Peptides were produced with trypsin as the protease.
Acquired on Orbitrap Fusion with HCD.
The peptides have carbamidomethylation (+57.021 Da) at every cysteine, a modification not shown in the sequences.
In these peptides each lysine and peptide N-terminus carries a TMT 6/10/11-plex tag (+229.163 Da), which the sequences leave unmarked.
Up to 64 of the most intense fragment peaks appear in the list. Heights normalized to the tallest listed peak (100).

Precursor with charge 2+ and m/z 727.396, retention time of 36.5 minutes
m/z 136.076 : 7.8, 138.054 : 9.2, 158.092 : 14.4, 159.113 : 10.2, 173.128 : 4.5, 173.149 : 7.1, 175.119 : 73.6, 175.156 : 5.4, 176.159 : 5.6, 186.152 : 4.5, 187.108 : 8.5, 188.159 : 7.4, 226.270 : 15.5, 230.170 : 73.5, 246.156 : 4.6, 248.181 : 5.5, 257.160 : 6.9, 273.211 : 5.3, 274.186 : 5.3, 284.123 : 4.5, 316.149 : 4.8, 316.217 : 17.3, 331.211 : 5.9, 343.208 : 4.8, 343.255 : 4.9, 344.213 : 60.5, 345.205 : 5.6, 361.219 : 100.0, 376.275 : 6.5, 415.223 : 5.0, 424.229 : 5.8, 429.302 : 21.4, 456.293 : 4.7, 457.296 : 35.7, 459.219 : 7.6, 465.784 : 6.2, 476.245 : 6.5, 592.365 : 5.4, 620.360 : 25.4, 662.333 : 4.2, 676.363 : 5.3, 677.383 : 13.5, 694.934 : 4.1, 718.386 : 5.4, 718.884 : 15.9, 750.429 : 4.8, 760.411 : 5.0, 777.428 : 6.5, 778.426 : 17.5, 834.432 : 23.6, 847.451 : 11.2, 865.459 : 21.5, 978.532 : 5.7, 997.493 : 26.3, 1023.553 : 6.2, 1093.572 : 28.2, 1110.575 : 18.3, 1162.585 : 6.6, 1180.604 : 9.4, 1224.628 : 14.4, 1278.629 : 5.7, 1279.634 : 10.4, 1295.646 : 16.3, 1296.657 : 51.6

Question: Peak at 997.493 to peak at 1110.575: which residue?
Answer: The spacing of 113.082 matches leucine or isoleucine (L/I), whose residue mass is 113.084.

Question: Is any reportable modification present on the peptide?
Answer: No modification to report.

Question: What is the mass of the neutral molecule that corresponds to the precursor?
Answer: 1452.777 Da, i.e. (m/z − 1.00728) × 2.

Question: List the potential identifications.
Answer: NLYGTSIDSVR (99%)

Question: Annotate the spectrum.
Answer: 175.119 (y1+) | 274.186 (y2+) | 361.219 (y3+) | 476.245 (y4+) | 676.363 (y6+) | 834.432 (y8+) | 997.493 (y9+) | 1110.575 (y10+) | 344.213 (b1+) | 457.296 (b2+) | 620.360 (b3+) | 677.383 (b4+) | 778.426 (b5+) | 865.459 (b6+) | 1093.572 (b8+) | 1180.604 (b9+) | 158.092 (y1-NH3+) | 257.160 (y2-NH3+) | 343.208 (y3-H2O+) | 459.219 (y4-NH3+) | 760.411 (b5-H2O+) | 847.451 (b6-H2O+) | 1162.585 (b9-H2O+) | 316.217 (a1+) | 429.302 (a2+) | 592.365 (a3+) | 750.429 (a5+) | 718.386 (precursor-H2O++) | 718.884 (precursor-NH3++) | 159.113 (internal-SV-CO) | 187.108 (internal-SV) | 316.149 (internal-SID) | 136.076 (immonium Y) | 230.170 (whole tag)

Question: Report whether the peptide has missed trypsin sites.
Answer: The peptide contains none.

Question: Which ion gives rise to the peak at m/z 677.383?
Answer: m/z 677.383: b4+, the first 4 residues (NLYG), charge 1+.

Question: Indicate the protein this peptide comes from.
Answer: Protein PALS1 (PALS1, Q8N3R9), residues 554 to 564.

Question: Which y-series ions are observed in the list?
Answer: y1, y2, y3, y4, y6, y8, y9 and y10.